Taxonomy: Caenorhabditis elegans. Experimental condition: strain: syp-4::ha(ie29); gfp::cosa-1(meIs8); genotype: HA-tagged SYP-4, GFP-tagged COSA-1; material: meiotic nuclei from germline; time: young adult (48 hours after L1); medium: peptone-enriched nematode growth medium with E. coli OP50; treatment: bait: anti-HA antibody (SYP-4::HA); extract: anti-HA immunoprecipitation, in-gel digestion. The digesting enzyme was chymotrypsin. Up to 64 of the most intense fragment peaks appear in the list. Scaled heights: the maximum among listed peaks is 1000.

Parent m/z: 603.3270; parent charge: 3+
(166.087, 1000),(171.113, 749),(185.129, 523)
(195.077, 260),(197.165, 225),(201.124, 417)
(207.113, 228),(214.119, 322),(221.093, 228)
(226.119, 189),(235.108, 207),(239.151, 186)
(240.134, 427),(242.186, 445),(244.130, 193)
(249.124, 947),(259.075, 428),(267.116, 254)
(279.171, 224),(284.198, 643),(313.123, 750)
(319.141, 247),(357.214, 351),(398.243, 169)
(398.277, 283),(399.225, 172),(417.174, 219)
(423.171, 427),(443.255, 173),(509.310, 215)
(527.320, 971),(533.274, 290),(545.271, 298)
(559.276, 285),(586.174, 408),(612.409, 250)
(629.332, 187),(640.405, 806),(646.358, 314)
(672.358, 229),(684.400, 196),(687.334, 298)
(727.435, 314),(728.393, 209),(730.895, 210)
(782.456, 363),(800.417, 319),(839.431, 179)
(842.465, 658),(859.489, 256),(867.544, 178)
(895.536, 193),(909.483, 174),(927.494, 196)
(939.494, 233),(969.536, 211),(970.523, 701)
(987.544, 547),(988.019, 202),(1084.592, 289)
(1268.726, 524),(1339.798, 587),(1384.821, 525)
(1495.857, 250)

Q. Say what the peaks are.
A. 166.09 (y(1)); 313.12 (y(2)); 171.11 (b(2)); 284.20 (b(3)); 527.32 (b(5)); 640.41 (b(6)); 727.44 (b(7)); 842.47 (b(8)); 970.52 (b(9)); 1268.73 (b(12)); 684.40 (b(13)^2+); 1495.86 (b(14)); 249.12 (y(2)-CH4SO); 423.17 (y(3)-H2O); 533.27 (y(5)-CH4SO); 646.36 (y(6)-CH4SO); 509.31 (b(5)-H2O); 612.41 (a(6)); 357.21 (internal-IKD); 398.24 (internal-LGVQ); 398.28 (internal-KLGV)

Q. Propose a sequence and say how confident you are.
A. GLIKDISDQKLGVQM[Oxidation]F
Reliability: almost certain

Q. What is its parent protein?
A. Ethylmalonyl-CoA decarboxylase (C32E8.9, P91130), residues 88 to 103.

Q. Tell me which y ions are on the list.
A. y1 and y2.

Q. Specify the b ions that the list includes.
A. b2, b3, b5, b6, b7, b8, b9, b12, b13 and b14.

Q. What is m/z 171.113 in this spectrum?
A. Peak at m/z 171.113, assigned b(2): the first 2 residues (GL), charge 1+.